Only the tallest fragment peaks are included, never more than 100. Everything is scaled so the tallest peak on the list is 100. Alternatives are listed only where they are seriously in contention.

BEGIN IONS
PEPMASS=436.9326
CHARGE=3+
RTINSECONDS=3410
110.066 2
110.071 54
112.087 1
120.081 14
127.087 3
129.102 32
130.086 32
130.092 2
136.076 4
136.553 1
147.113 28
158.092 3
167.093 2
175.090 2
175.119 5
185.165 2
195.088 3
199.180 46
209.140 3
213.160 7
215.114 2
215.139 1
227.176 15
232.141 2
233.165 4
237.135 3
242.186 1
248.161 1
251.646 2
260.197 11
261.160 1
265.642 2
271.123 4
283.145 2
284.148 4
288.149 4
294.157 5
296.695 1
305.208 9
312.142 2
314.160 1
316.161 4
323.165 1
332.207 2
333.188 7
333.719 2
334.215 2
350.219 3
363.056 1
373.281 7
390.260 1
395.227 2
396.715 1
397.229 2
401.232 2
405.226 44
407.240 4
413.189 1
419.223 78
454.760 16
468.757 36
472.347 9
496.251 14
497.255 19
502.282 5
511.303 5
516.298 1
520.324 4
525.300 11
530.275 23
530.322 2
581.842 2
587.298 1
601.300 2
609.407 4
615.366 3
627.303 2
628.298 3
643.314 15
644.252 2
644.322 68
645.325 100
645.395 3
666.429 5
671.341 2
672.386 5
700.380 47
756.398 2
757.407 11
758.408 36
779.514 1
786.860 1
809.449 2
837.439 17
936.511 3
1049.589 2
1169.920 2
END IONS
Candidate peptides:
1. MRLELGHVLIK - 99%
Molecular formula: C59H105N17O14S | Monoisotopic mass: 1307.7748 Da | Precursor error: +0.9 ppm | Matched intensity: 55% | Bond coverage: 9 of 10 | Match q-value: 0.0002 | Residues whose order the peaks leave open: M1-R2
Ions assigned:
110.071 imm. H
112.087 imm. R-NH3
129.102 y1-H2O
130.086 y1-NH3
147.113 y1
167.093 int GH-CO
185.165 int VL-CO
195.088 int GH
199.180 int LI-CO
209.140 int HV-CO
213.160 int VL
227.176 int LI
237.135 int HV
242.186 y2-H2O
260.197 y2
265.642 b4^2
271.123 b2-NH3
288.149 b2
294.157 int GHV
296.695 y5-NH3^2
305.208 y5^2
333.719 y6^2
350.219 int HVL
373.281 y3
390.260 y7^2
401.232 b3
407.240 int LGHV
419.223 b7^2
468.757 b8^2
472.347 y4
502.282 a4
516.298 b9-H2O^2
525.300 b9^2
530.275 b4
581.842 b10^2
609.407 y5
666.429 y6
672.386 a6
700.380 b6
779.514 y7
809.449 a7
837.439 b7
936.511 b8
1049.589 b9

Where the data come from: Proteins were subjected to digestion with trypsin. Fragment spectra were generated by HCD and measured on Orbitrap Exploris 480.